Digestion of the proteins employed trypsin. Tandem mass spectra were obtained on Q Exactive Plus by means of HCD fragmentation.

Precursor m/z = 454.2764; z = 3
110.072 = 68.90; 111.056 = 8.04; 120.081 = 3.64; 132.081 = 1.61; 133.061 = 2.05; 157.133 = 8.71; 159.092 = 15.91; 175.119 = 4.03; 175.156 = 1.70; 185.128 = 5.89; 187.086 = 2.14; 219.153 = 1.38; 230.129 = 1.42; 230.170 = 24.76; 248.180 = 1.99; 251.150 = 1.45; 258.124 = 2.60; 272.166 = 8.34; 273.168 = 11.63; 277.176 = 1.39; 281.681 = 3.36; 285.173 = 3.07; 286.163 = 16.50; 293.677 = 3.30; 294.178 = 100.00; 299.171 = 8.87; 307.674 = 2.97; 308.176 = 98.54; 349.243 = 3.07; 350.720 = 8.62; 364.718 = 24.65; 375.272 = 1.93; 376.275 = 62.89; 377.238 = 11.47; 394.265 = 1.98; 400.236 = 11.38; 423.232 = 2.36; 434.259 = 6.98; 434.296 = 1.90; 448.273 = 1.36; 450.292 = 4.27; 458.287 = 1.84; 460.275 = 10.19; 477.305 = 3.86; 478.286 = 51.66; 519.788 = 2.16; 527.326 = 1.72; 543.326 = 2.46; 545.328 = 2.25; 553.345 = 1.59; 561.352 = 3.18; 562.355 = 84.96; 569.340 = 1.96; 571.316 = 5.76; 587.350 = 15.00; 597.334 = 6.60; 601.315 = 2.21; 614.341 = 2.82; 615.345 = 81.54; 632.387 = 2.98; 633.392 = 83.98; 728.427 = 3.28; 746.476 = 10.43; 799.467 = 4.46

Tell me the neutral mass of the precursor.
Result 1359.807 Da; calc: (m/z − 1.00728) × 3.

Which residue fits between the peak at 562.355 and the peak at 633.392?
The two peaks differ by 71.037; this matches alanine (A), residue mass 71.037.

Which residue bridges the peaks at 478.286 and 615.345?
The distance between the peaks is 137.059, which fits the residue mass of histidine (H), 137.059.

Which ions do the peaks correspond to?
imm. H 110.07 | imm. F 120.08 | internal LA-CO 157.13 | imm. W 159.09 | internal LA 185.13 | internal AW-CO 230.13 | cleaved tag 230.17 | internal HL 251.15 | internal AW 258.12 | y2-NH3++ 273.17 | y2++ 281.68 | b3-H2O++ 299.17 | b3++ 308.18 | a1+ 349.24 | b4++ 364.72 | y1+ 376.28 | b1+ 377.24 | b5++ 400.24 | internal THLA 423.23 | prec-H2O+++ 448.27 | a2+ 450.29 | b2-H2O+ 460.28 | b2+ 478.29 | y2-NH3+ 545.33 | y2+ 562.36 | a3+ 587.35 | b3-H2O+ 597.33 | b3+ 615.35 | y3+ 633.39 | b4+ 728.43 | y4+ 746.48 | b5+ 799.47

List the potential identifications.
(tmt)-FTHLAWK(tmt) [99%]

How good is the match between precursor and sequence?
The m/z should be 454.2762 in theory, so the error is +0.4 ppm.

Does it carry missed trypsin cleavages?
No, none.

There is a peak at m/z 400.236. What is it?
m/z 400.236 is identified as b5++, representing the first 5 residues (FTHLA), charge 2+.